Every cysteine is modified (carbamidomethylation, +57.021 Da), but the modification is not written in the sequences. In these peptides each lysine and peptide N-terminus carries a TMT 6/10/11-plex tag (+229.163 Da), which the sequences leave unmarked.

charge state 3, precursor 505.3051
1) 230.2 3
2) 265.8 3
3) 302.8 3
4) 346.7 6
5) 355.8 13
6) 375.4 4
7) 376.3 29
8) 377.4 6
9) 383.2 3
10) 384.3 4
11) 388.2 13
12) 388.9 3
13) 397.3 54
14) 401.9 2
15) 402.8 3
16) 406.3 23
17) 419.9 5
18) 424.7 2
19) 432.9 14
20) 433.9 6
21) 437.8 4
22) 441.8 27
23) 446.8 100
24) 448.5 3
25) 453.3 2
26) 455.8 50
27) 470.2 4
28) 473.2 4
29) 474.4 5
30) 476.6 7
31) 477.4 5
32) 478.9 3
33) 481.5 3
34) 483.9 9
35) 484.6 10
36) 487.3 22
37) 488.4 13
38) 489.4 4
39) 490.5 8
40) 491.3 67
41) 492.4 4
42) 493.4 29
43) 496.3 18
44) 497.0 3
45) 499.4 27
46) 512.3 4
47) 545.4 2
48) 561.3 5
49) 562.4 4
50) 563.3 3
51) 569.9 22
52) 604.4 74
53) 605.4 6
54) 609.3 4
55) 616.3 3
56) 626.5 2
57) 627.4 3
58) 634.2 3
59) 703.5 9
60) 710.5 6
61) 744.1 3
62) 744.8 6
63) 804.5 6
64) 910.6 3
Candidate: EHLTTVLDK 99%
Calculated mass: 1512.8917 Da; Intensity explained: 64%; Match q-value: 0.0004; Protein: Origin recognition complex subunit 3 (ORC3, Q9UBD5); Observed mass: 1512.893 Da
Peaks accounted for: {"446.8": "b6-H2O++", "604.4": "y3", "491.3": "y2", "397.3": "b5-H2O++", "455.8": "b6++", "376.3": "y1", "499.4": "precursor-H2O+++", "406.3": "b5++", "496.3": "b2", "355.8": "b4++", "703.5": "y4", "377.4": "y1 iso1", "804.5": "y5", "605.4": "y3 iso1", "710.5": "b4", "492.4": "y2 iso1", "512.3": "b7++", "609.3": "b3", "402.8": "y5++", "910.6": "b6", "453.3": "y6++"}

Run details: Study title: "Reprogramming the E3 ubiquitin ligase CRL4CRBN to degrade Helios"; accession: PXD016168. Sampled organism(s): Homo sapiens. Sample details: run type: fraction series; strain: Jurkat; material: cells; health: T-cell acute lymphoblastic leukemia cell line; time: 4 hours; tmt channels: vehicle (DMSO) x3, ALV1 1 µM, ALV2 1 µM; fraction: 12. Cleavage enzyme: trypsin. Acquired on Orbitrap Fusion Lumos with CID. Fragment masses are of low resolution, good to about 0.5 m/z.